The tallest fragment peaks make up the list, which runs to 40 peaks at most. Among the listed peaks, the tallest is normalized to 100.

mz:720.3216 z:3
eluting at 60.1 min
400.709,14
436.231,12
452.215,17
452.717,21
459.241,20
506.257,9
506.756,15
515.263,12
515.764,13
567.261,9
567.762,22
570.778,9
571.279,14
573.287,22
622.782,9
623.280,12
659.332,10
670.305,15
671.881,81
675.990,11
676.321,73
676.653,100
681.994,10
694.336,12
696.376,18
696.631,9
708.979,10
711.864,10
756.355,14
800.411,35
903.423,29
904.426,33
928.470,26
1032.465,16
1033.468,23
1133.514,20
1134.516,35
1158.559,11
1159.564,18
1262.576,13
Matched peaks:
mz,ion
436.231,y3 +NFR
459.241,b2 +[TMT6plex]-ND
573.287,b3 +N
800.411,b5 +NL
928.470,b6 +Q
1158.559,b8 +TE
756.355,y6-H3PO4
903.423,y7-H3PO4
452.215,y7-H3PO4^2
1032.465,y8-H3PO4
1133.514,y9-H3PO4
567.261,y9-H3PO4^2
670.305,b4-NH3
904.426,y7-H3PO4 iso1
Leading candidate: [TMT6plex]-NDNNLQTEFS[Phospho]NHNFR (0.99)
Calculated monoisotopic mass: 2157.9432 Da
Error: -0.1 ppm
Bond coverage: 6 of 14
From protein: Guanylate cyclase alpha (GCalpha, Q8IHY1)
Protein positions: 623-637
Neutral mass: 2157.943 Da
Stretches of unproven order: N1-D2, N4-L5, T7-E8, F9-H12, N13-R15

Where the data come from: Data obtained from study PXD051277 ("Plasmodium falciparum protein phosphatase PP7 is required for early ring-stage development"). Sampled organism(s): Plasmodium falciparum 3D7. The sample: strain: 3D7 DiCre PP7-HA:loxP; material: schizonts (saponin-lysed parasite pellet); medium: RPMI 1640 with Albumax II in human erythrocytes; extract: SMOAC phosphopeptide enrichment, basic reversed-phase fractionation; tmt channels: vehicle (DMSO) vs rapamycin-induced PP7 disruption, 5 each; fraction: fraction 4. Proteins were proteolysed with trypsin. Mass spectrometer Orbitrap Eclipse, fragmentation CID.